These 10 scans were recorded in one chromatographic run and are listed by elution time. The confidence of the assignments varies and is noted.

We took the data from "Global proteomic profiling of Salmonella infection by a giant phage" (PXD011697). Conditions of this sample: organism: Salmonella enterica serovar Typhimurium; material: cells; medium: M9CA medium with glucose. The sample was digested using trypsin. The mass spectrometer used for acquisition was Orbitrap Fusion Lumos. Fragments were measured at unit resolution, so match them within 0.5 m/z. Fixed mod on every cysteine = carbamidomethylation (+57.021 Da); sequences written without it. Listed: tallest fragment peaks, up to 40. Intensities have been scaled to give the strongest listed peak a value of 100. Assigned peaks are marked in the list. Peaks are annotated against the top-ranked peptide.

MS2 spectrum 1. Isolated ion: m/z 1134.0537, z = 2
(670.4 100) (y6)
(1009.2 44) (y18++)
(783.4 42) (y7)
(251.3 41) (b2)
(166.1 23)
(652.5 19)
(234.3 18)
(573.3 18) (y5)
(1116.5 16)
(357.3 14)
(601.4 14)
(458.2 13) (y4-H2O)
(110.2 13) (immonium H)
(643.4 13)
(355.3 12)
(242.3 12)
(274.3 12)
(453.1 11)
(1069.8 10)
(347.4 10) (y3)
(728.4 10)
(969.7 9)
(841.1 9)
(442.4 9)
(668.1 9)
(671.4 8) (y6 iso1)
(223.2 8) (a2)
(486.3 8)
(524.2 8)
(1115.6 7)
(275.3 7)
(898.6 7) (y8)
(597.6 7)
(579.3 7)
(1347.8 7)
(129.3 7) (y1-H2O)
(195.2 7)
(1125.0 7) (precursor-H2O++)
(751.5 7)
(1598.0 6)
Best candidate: IHPGEAMDKNLYDLPPEEAK - 90%
Modifications: none
Matched intensity: 52%
Backbone bonds with an ion: 6 of 19
Observed mass: 2266.093 Da

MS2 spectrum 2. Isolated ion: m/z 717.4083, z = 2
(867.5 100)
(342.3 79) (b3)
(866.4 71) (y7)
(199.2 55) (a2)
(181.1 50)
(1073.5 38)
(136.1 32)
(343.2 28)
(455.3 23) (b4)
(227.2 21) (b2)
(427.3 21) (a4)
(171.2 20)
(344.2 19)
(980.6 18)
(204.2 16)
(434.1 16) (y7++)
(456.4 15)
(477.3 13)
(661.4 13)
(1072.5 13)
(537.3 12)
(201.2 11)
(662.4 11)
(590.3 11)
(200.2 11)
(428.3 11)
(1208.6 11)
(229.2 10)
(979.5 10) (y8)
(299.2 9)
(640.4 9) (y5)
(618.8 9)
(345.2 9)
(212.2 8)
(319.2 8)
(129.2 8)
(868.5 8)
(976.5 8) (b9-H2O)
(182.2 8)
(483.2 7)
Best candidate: ILDIIPESLHQR - 90%
Modifications: none
Matched intensity: 37%
Backbone bonds with an ion: 5 of 11
Observed mass: 1432.802 Da

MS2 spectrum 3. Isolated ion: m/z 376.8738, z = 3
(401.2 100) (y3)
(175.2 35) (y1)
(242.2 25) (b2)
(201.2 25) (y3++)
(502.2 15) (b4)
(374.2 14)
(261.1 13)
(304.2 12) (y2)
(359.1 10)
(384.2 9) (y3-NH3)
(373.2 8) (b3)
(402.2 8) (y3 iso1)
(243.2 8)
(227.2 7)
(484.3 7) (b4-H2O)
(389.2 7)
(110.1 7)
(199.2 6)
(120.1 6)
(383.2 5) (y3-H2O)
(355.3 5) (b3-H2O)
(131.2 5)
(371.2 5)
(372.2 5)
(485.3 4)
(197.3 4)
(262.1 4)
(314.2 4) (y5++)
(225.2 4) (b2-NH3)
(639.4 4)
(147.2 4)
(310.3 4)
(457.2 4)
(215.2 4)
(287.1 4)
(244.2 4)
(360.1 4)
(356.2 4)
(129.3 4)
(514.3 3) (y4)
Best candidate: LQMELLPER - 50% or LQMELIPER - 50%
The I/L forms fit the peaks equally well.
Observed mass: 1127.600 Da

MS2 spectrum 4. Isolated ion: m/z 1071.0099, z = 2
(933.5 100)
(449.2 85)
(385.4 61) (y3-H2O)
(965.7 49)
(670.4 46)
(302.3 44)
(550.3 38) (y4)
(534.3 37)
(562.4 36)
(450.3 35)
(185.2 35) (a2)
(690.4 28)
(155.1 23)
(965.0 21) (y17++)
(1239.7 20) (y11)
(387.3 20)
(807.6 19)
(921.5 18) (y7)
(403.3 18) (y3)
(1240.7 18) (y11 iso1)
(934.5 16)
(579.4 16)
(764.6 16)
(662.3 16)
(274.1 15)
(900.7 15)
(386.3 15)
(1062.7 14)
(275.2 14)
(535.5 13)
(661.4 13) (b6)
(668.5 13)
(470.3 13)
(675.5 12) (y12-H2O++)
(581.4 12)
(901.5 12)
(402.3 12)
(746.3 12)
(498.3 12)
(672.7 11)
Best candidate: VIPGFM[+15.9949]IQGGGFNEQM[+15.9949]QQK - 60% or VIPGFM[+15.9949]LQGGGFNEQM[+15.9949]QQK - 30%
The I/L forms fit the peaks equally well.
Observed mass: 2140.005 Da

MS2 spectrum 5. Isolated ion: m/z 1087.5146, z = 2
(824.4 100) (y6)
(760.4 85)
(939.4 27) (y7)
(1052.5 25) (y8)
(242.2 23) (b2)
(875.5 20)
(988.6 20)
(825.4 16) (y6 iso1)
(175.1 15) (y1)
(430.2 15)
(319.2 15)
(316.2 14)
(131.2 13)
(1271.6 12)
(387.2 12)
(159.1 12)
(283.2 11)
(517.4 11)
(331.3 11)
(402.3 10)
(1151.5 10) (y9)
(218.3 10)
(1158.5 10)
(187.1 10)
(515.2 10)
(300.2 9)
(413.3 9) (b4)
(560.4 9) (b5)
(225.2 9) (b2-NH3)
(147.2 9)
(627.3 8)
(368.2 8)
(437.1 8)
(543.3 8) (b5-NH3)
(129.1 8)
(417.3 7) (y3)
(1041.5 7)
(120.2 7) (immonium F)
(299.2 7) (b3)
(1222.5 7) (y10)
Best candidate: LQGNFYNDAVIDPYM[+15.9949]LER - 99%
Modifications: oxidation on M15
Matched intensity: 44%
Backbone bonds with an ion: 11 of 17
Observed mass: 2173.015 Da

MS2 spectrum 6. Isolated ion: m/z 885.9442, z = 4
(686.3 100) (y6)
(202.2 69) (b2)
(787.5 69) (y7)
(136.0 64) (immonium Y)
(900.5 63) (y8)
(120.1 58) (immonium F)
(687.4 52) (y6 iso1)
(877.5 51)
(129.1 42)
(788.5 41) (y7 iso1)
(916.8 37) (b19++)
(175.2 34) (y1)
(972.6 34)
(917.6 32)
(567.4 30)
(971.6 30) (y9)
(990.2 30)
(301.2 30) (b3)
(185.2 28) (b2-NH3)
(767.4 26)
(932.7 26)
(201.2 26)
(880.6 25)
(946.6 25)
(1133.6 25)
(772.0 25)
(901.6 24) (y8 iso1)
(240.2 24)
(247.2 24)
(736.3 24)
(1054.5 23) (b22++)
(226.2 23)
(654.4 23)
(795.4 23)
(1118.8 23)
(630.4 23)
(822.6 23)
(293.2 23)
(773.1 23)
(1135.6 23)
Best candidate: SNVPGGPSTKDHDTGVSPVFAGGIEYAITPEIATR - 90%
Modifications: none
Matched intensity: 52%
Backbone bonds with an ion: 9 of 34
Observed mass: 3539.748 Da

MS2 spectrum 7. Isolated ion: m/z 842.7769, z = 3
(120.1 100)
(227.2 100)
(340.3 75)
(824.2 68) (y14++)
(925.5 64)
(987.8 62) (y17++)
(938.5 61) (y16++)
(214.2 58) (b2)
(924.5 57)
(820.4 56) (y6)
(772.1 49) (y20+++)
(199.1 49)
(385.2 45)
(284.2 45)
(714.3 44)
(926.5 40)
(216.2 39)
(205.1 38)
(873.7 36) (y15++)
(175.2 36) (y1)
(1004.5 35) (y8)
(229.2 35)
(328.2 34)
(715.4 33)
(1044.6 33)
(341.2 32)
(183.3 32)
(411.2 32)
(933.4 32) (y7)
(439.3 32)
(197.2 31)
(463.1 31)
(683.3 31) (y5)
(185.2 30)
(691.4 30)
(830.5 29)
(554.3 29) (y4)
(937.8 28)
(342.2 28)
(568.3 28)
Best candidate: VNPELVEVLDVDSLAIHEEHLR - 50% or VNPELVEVLSVDDLAIHEEHLR - 50%
Another sequence also explains some of the peaks.
Observed mass: 2525.309 Da

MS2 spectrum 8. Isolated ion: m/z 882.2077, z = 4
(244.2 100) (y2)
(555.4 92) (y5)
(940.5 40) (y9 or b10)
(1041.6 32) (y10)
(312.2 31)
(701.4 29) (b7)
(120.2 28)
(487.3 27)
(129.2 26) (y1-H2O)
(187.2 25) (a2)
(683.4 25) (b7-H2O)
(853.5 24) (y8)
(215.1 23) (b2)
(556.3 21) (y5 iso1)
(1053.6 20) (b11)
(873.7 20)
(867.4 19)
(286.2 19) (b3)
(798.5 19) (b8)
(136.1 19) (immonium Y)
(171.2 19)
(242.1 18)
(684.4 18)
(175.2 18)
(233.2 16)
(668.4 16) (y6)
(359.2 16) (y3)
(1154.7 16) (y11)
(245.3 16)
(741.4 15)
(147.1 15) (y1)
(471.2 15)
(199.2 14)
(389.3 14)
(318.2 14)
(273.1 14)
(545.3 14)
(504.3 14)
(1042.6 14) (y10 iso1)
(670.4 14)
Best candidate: TIATENAPAAIGPYVQGVDLGSM[+15.9949]VITSGQIPVDPK - 90%
Modifications: oxidation on M23
Matched intensity: 62%
Backbone bonds with an ion: 13 of 34
Observed mass: 3524.802 Da

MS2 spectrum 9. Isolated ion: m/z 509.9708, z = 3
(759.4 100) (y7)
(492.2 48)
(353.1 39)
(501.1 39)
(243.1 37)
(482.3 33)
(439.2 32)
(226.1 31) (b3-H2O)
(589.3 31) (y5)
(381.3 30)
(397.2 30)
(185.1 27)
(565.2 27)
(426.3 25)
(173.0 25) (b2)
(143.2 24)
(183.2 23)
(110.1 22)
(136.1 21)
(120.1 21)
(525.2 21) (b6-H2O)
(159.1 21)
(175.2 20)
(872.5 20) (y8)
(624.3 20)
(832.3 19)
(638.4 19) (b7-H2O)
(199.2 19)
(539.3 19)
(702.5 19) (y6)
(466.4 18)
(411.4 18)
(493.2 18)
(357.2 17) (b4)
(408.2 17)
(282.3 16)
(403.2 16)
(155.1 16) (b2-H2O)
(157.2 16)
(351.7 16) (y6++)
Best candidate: ATALVSLLGLEDVVK - 99%
Modifications: none
Matched intensity: 31%
Backbone bonds with an ion: 6 of 14
Observed mass: 1526.891 Da

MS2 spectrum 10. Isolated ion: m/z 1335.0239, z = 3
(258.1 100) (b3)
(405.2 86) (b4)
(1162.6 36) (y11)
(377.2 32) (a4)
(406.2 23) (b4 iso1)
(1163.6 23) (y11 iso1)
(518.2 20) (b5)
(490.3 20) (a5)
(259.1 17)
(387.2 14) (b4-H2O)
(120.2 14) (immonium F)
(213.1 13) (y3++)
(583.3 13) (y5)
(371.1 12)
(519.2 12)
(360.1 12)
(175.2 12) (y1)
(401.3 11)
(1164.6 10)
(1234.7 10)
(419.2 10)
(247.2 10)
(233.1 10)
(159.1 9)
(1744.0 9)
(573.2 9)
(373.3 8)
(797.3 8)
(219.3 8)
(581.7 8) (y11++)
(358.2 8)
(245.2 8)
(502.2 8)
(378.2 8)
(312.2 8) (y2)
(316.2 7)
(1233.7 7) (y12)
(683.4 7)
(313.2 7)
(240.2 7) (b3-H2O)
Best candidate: SAVFIPFAGVTQTWDEYTDKTAEVLAPLGVNVTGIHR - 45% or SAVFIPFAGVTQTWDEYTDKTAEVLAPVGINVTGIHR - 45%
Another sequence also explains some of the peaks.
Observed mass: 4002.050 Da